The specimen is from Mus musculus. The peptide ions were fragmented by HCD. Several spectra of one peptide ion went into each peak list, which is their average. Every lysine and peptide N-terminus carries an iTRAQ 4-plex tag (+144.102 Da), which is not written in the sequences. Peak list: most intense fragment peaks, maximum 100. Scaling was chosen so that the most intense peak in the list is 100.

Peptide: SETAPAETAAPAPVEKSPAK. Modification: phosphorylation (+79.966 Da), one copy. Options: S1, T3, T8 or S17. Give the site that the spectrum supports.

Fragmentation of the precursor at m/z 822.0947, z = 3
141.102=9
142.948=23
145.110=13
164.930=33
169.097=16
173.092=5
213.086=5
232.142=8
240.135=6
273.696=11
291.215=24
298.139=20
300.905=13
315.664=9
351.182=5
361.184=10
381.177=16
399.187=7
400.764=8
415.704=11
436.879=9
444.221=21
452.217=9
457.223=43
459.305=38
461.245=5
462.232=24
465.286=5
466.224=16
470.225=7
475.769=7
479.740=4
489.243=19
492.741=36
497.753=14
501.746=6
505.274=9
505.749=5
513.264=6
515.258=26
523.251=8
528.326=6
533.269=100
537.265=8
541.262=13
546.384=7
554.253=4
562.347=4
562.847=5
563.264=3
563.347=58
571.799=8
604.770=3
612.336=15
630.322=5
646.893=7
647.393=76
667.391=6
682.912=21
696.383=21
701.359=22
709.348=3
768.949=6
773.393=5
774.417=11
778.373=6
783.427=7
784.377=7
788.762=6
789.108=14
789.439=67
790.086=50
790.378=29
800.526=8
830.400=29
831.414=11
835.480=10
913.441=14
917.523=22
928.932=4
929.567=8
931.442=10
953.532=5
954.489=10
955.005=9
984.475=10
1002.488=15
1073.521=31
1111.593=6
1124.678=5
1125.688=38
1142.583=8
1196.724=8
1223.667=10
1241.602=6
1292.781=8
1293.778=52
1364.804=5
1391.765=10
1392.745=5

It is on S17, making the peptide SETAPAETAAPAPVEKS(+79.97)PAK. y10++ at 696.383, b9 at 1002.488 and b10 at 1073.521 will fit S17 but will not fit T8. Looking at b4 at 533.269, b7 at 830.400 and b10 at 1073.521, the match is with S17, not with T3. The assignment to S17 agrees with b4 at 533.269, b7 at 830.400 and b10 at 1073.521, while the assignment to S1 does not.

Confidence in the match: 0.99
Assignments:
  141.10 internal AP-CO
  145.11 tag ion
  169.10 internal AP
  173.09 internal TA
  232.14 b1
  240.14 internal APA
  291.22 y1
  298.14 internal PAE
  361.18 b2
  399.19 internal ETAP
  400.76 y5-H3PO4++
  444.22 b3-H2O
  459.31 y3
  462.23 b3
  465.29 y6-H3PO4++
  470.23 internal PAETA
  505.27 y6-H2O++
  515.26 b4-H2O
  528.33 y4-H3PO4
  533.27 b4
  541.26 internal PAETAA
  563.35 y8-H3PO4++
  612.34 y8++
  630.32 b5
  647.39 y10-H3PO4++
  682.91 y11-H3PO4++
  696.38 y10++
  701.36 b6
  768.95 y13-H3PO4++
  789.44 p-H3PO4+++
  800.53 y5-H3PO4
  830.40 b7
  831.41 b7 iso1
  913.44 b8-H2O
  917.52 y16-H3PO4++
  929.57 y6-H3PO4
  931.44 b8
  984.48 b9-H2O
  1002.49 b9
  1073.52 b10
  1125.69 y8-H3PO4
  1196.72 y9-H3PO4
  1223.67 y8
  1241.60 b12
  1293.78 y10-H3PO4
  1364.80 y11-H3PO4
  1391.77 y10